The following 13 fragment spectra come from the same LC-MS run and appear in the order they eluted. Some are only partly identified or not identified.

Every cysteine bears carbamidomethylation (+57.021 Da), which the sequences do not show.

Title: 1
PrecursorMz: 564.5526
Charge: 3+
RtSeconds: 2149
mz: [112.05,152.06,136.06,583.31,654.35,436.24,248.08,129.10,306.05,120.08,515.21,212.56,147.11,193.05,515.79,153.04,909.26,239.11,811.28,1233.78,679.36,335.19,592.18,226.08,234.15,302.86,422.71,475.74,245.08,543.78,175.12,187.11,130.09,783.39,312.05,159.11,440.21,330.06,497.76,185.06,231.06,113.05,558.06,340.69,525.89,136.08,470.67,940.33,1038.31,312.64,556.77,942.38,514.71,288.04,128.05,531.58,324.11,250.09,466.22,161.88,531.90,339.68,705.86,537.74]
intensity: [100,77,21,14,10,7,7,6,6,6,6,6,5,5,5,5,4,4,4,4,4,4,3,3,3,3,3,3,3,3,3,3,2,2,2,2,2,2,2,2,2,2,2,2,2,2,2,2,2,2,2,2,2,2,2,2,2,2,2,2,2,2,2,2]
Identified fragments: 147.11 = y1+, 234.15 = y2+, 335.19 = y3+, 436.24 = y4+, 583.31 = y5+, 654.35 = y6+, 783.39 = y7+, 239.11 = b2+, 592.18 = b5+, 909.26 = b8+, 1038.31 = b9+, 129.10 = y1-H2O+, 130.09 = y1-NH3+, 811.28 = b8-H3PO4+, 940.33 = b9-H3PO4+, 470.67 = b9-H3PO4++, 531.90 = precursor-H3PO4+++, 120.08 = immonium F
Assignment: THS(ph)DASDDEAFTTSK - 85% or THSDAS(ph)DDEAFTTSK - 15%
The peaks do not settle the modification site.
Protein match: Rho GTPase-activating protein 5 (ARHGAP5, Q13017) | Residues: 1171-1185 | Observed mass: 1690.636 Da

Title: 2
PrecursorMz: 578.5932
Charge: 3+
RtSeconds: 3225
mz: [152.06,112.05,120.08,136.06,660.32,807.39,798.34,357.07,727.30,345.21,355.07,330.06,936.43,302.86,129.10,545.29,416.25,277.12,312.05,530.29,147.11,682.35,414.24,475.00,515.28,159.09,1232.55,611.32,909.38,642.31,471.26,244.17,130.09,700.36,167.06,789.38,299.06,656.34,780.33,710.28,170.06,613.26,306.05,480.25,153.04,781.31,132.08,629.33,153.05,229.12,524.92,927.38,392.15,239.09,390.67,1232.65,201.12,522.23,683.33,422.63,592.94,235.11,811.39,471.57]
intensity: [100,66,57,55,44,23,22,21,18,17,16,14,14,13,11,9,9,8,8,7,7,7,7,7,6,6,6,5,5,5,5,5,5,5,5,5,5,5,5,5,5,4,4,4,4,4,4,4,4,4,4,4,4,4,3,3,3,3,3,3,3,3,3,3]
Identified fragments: 147.11 = y1+, 345.21 = y3+, 613.26 = y5+, 727.30 = y6+, 798.34 = y7+, 927.38 = y8+, 159.09 = b3++, 416.25 = b4+, 545.29 = b5+, 660.32 = b6+, 807.39 = b7+, 936.43 = b8+, 129.10 = y1-H2O+, 130.09 = y1-NH3+, 414.24 = y4-H3PO4+, 515.28 = y5-H3PO4+, 629.33 = y6-H3PO4+, 710.28 = y6-NH3+, 700.36 = y7-H3PO4+, 780.33 = y7-H2O+, 781.31 = y7-NH3+, 390.67 = y7-H2O++, 909.38 = y8-H2O+, 642.31 = b6-H2O+, 789.38 = b7-H2O+, 201.12 = int TV, 229.12 = int VE, 277.12 = int FE, 392.15 = int EDF, 120.08 = immonium F
Assignment: KSTVEDFEANTS(ph)PTK - 95%
Protein match: Protein FAM171B (FAM171B, Q6P995) | Residues: 783-797 | Observed mass: 1732.758 Da

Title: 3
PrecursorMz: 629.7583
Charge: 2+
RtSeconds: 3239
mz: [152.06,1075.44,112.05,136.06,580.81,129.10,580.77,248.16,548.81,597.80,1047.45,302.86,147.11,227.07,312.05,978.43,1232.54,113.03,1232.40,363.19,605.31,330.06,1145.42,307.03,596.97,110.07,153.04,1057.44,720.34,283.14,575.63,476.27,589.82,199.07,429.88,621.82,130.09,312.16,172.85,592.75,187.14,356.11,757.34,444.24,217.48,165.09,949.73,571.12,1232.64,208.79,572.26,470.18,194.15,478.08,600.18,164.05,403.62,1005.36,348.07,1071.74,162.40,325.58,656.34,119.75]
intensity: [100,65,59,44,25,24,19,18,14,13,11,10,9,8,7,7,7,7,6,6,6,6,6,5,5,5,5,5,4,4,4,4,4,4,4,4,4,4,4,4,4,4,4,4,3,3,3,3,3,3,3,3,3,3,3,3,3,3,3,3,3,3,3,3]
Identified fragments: 147.11 = y1+, 248.16 = y2+, 363.19 = y3+, 476.27 = y4+, 605.31 = y5+, 720.34 = y6+, 978.43 = y8+, 1145.42 = y9+, 129.10 = y1-H2O+, 130.09 = y1-NH3+, 1047.45 = y9-H3PO4+, 312.16 = b3-H3PO4+, 580.77 = precursor-H3PO4++
Assignment: IS(ph)EEDELDTK - 99%
Protein match: Astrocytic phosphoprotein PEA-15 (PEA15, Q15121) | Residues: 89-98 | Observed mass: 1257.502 Da

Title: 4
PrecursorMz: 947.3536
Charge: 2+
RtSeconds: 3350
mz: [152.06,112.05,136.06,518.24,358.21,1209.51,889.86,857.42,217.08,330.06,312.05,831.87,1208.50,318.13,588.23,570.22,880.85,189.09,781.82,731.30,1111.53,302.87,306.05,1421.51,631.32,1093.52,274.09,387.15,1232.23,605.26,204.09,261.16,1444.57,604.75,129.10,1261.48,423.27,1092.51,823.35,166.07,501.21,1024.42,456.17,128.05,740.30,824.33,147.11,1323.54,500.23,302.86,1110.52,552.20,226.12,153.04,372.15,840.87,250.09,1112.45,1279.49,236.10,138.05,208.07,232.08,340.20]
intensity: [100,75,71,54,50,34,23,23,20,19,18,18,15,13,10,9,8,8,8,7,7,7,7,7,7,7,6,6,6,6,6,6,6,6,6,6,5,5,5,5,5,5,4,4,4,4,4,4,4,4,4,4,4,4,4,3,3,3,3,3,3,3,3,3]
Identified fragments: 147.11 = y1+, 261.16 = y2+, 358.21 = y3+, 518.24 = y4+, 631.32 = y5+, 857.42 = y7+, 1024.42 = y8+, 1208.50 = y10+, 604.75 = y10++, 217.08 = b2+, 318.13 = b3+, 129.10 = y1-H2O+, 340.20 = y3-H2O+, 500.23 = y4-H2O+, 501.21 = y4-NH3+, 1110.52 = y10-H3PO4+, 387.15 = b4-H2O+, 588.23 = b6-H3PO4+, 189.09 = a2+, 605.26 = y10++ iso1
Assignment: SETSS(ph)NPSS(ph)PEICPNK - 55% or SETS(ph)SNPSS(ph)PEICPNK - 40%
The peaks do not settle the modification site.
Protein match: Rap1 GTPase-activating protein 2 (RAP1GAP2, Q684P5) | Residues: 605-620 | Observed mass: 1892.693 Da

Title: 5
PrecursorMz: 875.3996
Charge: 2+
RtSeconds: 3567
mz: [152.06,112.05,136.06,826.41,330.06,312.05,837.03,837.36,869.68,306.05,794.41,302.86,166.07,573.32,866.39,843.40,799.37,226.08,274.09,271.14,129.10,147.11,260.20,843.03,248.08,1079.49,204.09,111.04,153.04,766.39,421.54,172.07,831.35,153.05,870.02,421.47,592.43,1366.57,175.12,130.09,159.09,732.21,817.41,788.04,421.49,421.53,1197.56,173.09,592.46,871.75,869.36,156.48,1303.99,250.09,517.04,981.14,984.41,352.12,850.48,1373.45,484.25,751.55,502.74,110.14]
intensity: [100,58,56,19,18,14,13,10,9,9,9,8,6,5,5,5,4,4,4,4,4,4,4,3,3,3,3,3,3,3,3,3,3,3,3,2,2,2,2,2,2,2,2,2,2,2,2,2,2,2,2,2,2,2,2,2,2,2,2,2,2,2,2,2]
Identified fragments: 147.11 = y1+, 260.20 = y2+, 573.32 = y5+, 984.41 = y8+, 1366.57 = y12+, 172.07 = b2+, 271.14 = b3+, 766.39 = b8+, 129.10 = y1-H2O+, 130.09 = y1-NH3+, 869.36 = y7-H2O+, 1197.56 = y11-H3PO4+, 1079.49 = b11-H3PO4+, 826.41 = precursor-H3PO4++, 843.40 = precursor-CH4SO++, 866.39 = precursor-H2O++
Assignment: GNVLASHSPM(ox)S(ph)PESIK - 90%
Protein match: Dedicator of cytokinesis protein 3 (DOCK3, Q8IZD9) | Residues: 1648-1663 | Observed mass: 1748.785 Da

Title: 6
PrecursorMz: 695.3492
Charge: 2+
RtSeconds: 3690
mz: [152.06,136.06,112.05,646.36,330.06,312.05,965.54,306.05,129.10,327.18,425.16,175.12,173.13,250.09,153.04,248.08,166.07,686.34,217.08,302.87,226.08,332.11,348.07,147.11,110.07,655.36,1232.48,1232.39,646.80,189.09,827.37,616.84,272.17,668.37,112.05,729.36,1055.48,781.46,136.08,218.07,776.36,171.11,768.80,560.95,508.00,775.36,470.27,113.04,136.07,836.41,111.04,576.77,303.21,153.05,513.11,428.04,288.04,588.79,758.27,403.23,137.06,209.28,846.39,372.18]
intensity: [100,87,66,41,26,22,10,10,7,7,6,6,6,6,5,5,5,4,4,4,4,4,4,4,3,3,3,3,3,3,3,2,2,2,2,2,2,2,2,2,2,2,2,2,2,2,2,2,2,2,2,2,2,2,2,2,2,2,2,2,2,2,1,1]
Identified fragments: 175.12 = y1+, 470.27 = y4+, 668.37 = y6+, 781.46 = y7+, 965.54 = y9+, 425.16 = b3+, 327.18 = b3-H3PO4+, 646.36 = precursor-H3PO4++, 686.34 = precursor-H2O++
Assignment: S(ph)RTPSLPTPPTR - 70% or SRT(ph)PSLPTPPTR - 15%
The peaks do not settle the modification site.
Protein match: Microtubule-associated protein tau (MAPT, P10636) | Residues: 527-538 | Observed mass: 1388.684 Da

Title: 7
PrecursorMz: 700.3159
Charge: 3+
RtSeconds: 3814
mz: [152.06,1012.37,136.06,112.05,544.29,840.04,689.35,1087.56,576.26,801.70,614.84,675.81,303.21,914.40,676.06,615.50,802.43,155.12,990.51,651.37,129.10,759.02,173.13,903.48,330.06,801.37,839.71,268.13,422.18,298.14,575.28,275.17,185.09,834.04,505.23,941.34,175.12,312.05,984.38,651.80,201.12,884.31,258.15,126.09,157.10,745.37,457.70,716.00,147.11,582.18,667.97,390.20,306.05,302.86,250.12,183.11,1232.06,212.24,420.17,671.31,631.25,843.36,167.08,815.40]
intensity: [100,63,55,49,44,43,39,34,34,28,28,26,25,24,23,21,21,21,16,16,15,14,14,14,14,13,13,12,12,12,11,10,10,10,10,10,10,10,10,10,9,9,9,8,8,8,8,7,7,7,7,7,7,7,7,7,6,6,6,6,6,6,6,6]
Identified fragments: 147.11 = y1+, 275.17 = y2+, 390.20 = y3+, 505.23 = y4+, 576.26 = y5+, 689.35 = y6+, 802.43 = y7+, 903.48 = y8+, 990.51 = y9+, 1087.56 = y10+, 544.29 = y10++, 884.31 = b7+, 941.34 = b8+, 1012.37 = b9+, 129.10 = y1-H2O+, 258.15 = y2-NH3+, 843.36 = b8-H3PO4+, 422.18 = b8-H3PO4++, 914.40 = b9-H3PO4+, 457.70 = b9-H3PO4++, 984.38 = a9+
Assignment: S(ph)TDRSQEGAPSTLLADDQK - 45% or STDRS(ph)QEGAPSTLLADDQK - 35% or ST(ph)DRSQEGAPSTLLADDQK - 20%
The peaks do not settle the modification site.
Protein match: Tau-tubulin kinase 1 (TTBK1, Q5TCY1) | Residues: 796-814 | Observed mass: 2097.926 Da

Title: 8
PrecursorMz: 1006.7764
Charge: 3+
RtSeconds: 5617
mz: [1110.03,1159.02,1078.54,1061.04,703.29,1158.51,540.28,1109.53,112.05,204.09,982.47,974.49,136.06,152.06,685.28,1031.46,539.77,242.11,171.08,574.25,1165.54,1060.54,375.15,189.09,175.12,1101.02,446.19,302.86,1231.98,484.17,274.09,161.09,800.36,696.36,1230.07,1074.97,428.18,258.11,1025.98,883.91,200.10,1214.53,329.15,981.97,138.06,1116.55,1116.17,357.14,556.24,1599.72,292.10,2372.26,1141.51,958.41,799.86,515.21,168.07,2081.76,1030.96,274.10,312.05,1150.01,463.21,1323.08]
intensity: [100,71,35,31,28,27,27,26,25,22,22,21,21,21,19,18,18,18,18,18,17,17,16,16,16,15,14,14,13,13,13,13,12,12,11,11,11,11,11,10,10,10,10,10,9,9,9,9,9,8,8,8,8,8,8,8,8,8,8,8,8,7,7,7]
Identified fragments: 175.12 = y1+, 696.36 = y5+, 1078.54 = y9+, 539.77 = y9++, 799.86 = y13++, 1030.96 = y17++, 1158.51 = y20++, 189.09 = b2+, 375.15 = b4+, 446.19 = b5+, 574.25 = b6+, 703.29 = b7+, 958.41 = b10+, 1060.54 = y9-H2O+, 883.91 = y15-H3PO4++, 981.97 = y17-H3PO4++, 1109.53 = y20-H3PO4++, 1150.01 = y20-NH3++, 1214.53 = y21-NH3++, 171.08 = b2-H2O+, 242.11 = b3-H2O+, 357.14 = b4-H2O+, 428.18 = b5-H2O+, 556.24 = b6-H2O+, 685.28 = b7-H2O+, 161.09 = a2+, 258.11 = int ADA, 274.10 = int SAD, 329.15 = int AQE, 800.36 = y13++ iso1, 982.47 = y17-H3PO4++ iso1, 1031.46 = y17++ iso1, 1159.02 = y20++ iso1
Assignment: TSADAQEPASPVVS(ph)PQQS(ph)PPTSPHTWR - 90%
Protein match: RalBP1-associated Eps domain-containing protein 1 (REPS1, Q96D71) | Residues: 153-179 | Observed mass: 3017.307 Da

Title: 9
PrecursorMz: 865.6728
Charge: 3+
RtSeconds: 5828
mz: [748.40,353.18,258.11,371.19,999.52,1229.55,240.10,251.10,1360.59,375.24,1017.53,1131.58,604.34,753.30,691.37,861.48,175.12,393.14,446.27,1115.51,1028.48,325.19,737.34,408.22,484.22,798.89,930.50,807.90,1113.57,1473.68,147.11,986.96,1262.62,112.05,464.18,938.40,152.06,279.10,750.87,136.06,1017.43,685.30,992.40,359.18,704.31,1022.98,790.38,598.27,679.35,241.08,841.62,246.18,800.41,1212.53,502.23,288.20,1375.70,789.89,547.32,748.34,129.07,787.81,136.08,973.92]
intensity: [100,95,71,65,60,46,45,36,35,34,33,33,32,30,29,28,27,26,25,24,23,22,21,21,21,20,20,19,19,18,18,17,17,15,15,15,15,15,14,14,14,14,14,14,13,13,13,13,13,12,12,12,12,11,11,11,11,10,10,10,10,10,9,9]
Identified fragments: 175.12 = y1+, 753.30 = y12++, 279.10 = b2+, 393.14 = b3+, 464.18 = b4+, 704.31 = y12-H3PO4++, 787.81 = y13-H3PO4++, 938.40 = y16-H3PO4++, 973.92 = y17-H3PO4++, 1017.43 = y18-H3PO4++, 251.10 = a2+, 136.08 = immonium Y
Assignment: DYNASASTIS(ph)PPSS(ph)M(ox)EEDKFSR - 40% or DYNASASTIS(ph)PPS(ph)SM(ox)EEDKFSR - 30% or DYNASASTIS(ph)PPSSM(ox)EEDKFS(ph)R - 20%
The peaks do not settle the modification site.
Protein match: Microtubule-associated protein 1B (MAP1B, P46821) | Residues: 1199-1220 | Observed mass: 2593.997 Da

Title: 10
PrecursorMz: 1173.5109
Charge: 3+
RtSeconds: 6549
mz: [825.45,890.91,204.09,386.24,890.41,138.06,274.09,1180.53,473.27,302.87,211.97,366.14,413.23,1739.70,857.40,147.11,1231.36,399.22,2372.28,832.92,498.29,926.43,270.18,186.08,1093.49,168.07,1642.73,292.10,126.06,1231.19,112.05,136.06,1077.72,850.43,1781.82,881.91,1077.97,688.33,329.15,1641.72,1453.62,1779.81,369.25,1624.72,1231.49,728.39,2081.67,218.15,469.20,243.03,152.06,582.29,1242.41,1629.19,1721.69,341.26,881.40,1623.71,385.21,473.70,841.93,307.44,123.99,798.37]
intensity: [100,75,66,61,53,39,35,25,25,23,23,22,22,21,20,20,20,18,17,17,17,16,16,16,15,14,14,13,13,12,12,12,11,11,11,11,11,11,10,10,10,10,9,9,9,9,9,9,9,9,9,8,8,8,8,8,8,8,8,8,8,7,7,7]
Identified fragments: 147.11 = y1+, 218.15 = y2+, 386.24 = y4+, 473.27 = y5+, 728.39 = y8+, 825.45 = y9+, 413.23 = y9++, 1093.49 = y11+, 1180.53 = y12+, 798.37 = y17++, 1779.81 = y19+, 890.41 = y19++, 270.18 = b3+, 369.25 = b4+, 498.29 = b5+, 1739.70 = b18+, 881.40 = y19-H2O++, 1641.72 = b18-H3PO4+, 1721.69 = b18-H2O+, 341.26 = a4+, 329.15 = int PSGS, 399.22 = int GIVE, 881.91 = y19-H2O++ iso1, 890.91 = y19++ iso1, 1642.73 = b18-H3PO4+ iso1
Assignment: VGIVEPSSATS(ph)GDSDDAAPSGSGTLSST(ph)PPSASPAAK - 10% or VGIVEPSSATS(ph)GDSDDAAPSGSGTLSS(ph)TPPSASPAAK - 10% or VGIVEPSS(ph)ATSGDSDDAAPSGSGTLSST(ph)PPSASPAAK - 10% or VGIVEPSS(ph)ATSGDSDDAAPSGSGTLSS(ph)TPPSASPAAK - 10%
The peaks do not settle the modification site.
Observed mass: 3517.511 Da

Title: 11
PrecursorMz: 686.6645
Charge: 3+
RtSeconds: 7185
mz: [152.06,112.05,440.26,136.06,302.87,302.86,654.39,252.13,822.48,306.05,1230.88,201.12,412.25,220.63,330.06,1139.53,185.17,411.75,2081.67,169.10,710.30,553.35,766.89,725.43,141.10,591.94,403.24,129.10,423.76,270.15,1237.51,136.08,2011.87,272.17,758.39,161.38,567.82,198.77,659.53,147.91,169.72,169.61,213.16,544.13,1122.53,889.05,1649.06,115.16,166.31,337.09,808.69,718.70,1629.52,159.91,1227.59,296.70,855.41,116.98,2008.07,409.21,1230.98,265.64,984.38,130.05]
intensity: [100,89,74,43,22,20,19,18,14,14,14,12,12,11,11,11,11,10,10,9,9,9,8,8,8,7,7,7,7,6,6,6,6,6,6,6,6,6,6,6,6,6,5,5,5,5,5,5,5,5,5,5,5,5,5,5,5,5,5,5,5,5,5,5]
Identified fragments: 272.17 = y2+, 440.26 = y4+, 220.63 = y4++, 553.35 = y5+, 654.39 = y6+, 725.43 = y7+, 822.48 = y8+, 411.75 = y8++, 213.16 = b2+, 766.89 = y15-NH3++, 185.17 = a2+, 252.13 = int PAT-H2O, 270.15 = int PAT
Assignment: VLDT(ph)PLSEGDEPATLPAPR - 60% or VLDTPLS(ph)EGDEPATLPAPR - 30%
The peaks do not settle the modification site.
Protein match: Isoform 2 of Spectrin beta chain, erythrocytic (SPTB, P11277-2) | Residues: 2155-2173 | Observed mass: 2056.972 Da

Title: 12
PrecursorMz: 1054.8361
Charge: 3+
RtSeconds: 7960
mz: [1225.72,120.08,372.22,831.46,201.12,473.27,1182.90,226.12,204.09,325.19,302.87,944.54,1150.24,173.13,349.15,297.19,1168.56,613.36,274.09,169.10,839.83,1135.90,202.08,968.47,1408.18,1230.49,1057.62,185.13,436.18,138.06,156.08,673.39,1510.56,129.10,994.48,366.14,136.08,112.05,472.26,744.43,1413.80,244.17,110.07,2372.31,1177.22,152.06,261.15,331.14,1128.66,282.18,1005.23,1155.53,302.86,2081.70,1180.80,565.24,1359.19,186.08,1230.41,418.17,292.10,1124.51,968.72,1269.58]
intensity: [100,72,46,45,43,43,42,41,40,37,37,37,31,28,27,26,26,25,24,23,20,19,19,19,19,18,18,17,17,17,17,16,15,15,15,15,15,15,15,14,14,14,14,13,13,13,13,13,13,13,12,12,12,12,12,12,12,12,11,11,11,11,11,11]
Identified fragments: 372.22 = y3+, 473.27 = y4+, 673.39 = y6+, 744.43 = y7+, 831.46 = y8+, 944.54 = y9+, 1057.62 = y10+, 1128.66 = y11+, 1225.72 = y12+, 613.36 = y12++, 1413.80 = y14+, 202.08 = b2+, 349.15 = b3+, 436.18 = b4+, 1155.53 = b10+, 1269.58 = b11+, 129.10 = y1-H2O+, 331.14 = b3-H2O+, 418.17 = b4-H2O+, 565.24 = b5-H2O+, 282.18 = int PAL, 120.08 = immonium F
Assignment: NSFSFSDEKLNS(ph)PTDSTPALLSATVTPQK - 90%
Protein match: Regulator of cell cycle RGCC (RGCC, Q9H4X1) | Residues: 86-114 | Observed mass: 3161.486 Da

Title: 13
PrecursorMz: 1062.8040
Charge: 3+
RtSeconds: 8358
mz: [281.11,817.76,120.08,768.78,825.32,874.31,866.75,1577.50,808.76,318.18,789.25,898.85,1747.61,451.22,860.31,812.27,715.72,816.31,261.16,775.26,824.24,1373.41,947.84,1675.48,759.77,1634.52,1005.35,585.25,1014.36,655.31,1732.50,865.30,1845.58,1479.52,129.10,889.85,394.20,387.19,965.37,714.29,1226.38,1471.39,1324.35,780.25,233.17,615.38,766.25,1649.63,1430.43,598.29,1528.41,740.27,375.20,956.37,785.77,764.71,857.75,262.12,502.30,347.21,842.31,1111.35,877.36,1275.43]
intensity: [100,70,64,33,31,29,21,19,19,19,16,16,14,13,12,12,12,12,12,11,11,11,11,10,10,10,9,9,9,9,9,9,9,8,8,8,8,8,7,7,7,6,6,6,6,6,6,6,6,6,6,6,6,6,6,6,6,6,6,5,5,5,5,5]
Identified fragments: 502.30 = y4+, 615.38 = y5+, 842.31 = b7+, 129.10 = y1-H2O+
Assignment: S(ph)PDLGEYDPLTQADSDESEDDLVLNLQK - 30% or SPDLGEYDPLTQADSDES(ph)EDDLVLNLQK - 15% or SPDLGEYDPLTQADS(ph)DESEDDLVLNLQK - 5%
The peaks do not settle the modification site.
Observed mass: 3185.390 Da

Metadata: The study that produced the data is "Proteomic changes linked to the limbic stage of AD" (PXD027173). The sample is from Homo sapiens. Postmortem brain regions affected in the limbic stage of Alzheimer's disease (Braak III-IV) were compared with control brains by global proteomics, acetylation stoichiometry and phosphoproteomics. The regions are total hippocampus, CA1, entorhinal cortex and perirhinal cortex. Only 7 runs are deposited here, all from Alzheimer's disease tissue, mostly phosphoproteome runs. Sample conditions: material: brain tissue, entorhinal cortex; clinical group: Alzheimer's disease (Braak stage III-IV); extract: Fe(III)-IMAC phosphopeptide enrichment. Protease used: trypsin. How were the spectra acquired? On Q Exactive HF, using HCD.